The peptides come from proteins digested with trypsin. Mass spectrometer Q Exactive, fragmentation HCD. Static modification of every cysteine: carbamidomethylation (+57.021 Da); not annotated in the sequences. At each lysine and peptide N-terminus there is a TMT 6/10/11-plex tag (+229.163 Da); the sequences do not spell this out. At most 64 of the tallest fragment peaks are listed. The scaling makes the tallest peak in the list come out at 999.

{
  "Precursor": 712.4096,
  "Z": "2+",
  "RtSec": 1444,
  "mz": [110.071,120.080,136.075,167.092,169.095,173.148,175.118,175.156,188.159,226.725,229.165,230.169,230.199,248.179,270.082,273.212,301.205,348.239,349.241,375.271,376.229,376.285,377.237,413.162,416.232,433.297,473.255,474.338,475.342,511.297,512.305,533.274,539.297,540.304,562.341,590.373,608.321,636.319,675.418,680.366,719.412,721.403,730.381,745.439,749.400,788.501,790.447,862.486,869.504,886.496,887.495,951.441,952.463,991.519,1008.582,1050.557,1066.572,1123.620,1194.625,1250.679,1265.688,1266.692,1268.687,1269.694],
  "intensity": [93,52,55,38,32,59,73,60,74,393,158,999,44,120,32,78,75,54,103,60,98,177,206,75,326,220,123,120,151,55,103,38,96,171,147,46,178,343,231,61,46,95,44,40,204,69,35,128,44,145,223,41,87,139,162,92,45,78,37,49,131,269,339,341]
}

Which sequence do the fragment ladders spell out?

The neutral mass is 1422.805 Da for the 2+ precursor at m/z 712.4096.

y series, C-terminal residue first, counted from water plus a proton (19.018):
y2 433.297: +414.279 = tentatively G + K(+229.16), order unknown
y3 562.341: +129.044 = E
y4 675.418: +113.077 = L/I
y5 788.501: +113.083 = L/I
y7 1008.582: +220.081 = tentatively G + Y, order unknown
y8 1123.620: +115.038 = D
Subtracting the last y ion from MH+: 300.19 = A with the terminal +229.16

Reading from the N-terminal end, the b series starts at a proton (1.007):
b1 301.205: +300.198 = A with the terminal +229.16
b2 416.232: +115.027 = D
b3 473.255: +57.023 = G
b4 636.319: +163.064 = Y
b5 749.400: +113.081 = L/I
b6 862.486: +113.086 = L/I
b7 991.519: +129.033 = E
Last b -> MH+ - H2O (whole peptide): 414.28 = tentatively G + K(+229.16), order unknown

That gives ADGYLLE[414.279]; these steps do not settle the rest. L stands for leucine or isoleucine, which have the same mass.

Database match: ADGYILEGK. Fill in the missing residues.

GK[TMT6plex] weighs 414.279, for the gap of 414.279.
Peptide mass: 1422.812 Da (calculated).

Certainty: 0.99
Identified fragments:
- 136.08: imm. Y
- 230.17: whole tag
- 273.21: a1
- 301.21: b1
- 416.23: b2
- 433.30: y2
- 473.26: b3
- 562.34: y3
- 608.32: a4
- 636.32: b4
- 675.42: y4
- 721.40: a5
- 749.40: b5
- 788.50: y5
- 862.49: b6
- 991.52: b7
- 1008.58: y7
- 1123.62: y8